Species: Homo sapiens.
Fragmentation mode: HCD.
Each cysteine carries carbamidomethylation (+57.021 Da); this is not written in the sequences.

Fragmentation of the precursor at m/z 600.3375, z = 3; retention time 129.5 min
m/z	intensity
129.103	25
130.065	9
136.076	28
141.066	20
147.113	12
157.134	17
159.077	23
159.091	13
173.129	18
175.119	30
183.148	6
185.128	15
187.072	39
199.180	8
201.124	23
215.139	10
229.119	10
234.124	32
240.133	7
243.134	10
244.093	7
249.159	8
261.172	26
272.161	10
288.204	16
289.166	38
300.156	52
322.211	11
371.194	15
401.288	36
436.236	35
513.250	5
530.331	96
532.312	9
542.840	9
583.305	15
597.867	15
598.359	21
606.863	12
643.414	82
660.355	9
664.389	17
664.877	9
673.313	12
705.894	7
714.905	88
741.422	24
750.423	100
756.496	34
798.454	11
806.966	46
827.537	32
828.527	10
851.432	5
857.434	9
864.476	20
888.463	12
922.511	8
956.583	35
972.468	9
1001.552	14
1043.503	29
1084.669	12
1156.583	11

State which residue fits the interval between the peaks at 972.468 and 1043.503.
Gap of 71.035 observed, consistent with residue mass 71.037 for alanine (A).

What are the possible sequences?
1) ADLATDQKEALLELLR 0.99

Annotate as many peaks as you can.
y1+ 175.119, y2+ 288.204, y3+ 401.288, y4+ 530.331, y5+ 643.414, y5++ 322.211, y6+ 756.496, y7+ 827.537, y8+ 956.583, y9+ 1084.669, y9++ 542.840, y10++ 606.863, y11++ 664.389, y12++ 714.905, y13++ 750.423, y14++ 806.966, y15++ 864.476, b2+ 187.072, b3+ 300.156, b4+ 371.194, b9+ 972.468, b10+ 1043.503, b11+ 1156.583, y10-H2O++ 597.867, y10-NH3++ 598.359, y12-H2O++ 705.894, y13-H2O++ 741.422, y14-NH3++ 798.454, b10-H2O++ 513.250, a2+ 159.077, a3+ 272.161, LA-CO internal 157.134, LA internal 185.128, DL-CO internal 201.124, LE-CO internal 215.139, DL internal 229.119, LE internal 243.134, DQ internal 244.093

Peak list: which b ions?
b2, b3, b4, b9, b10 and b11.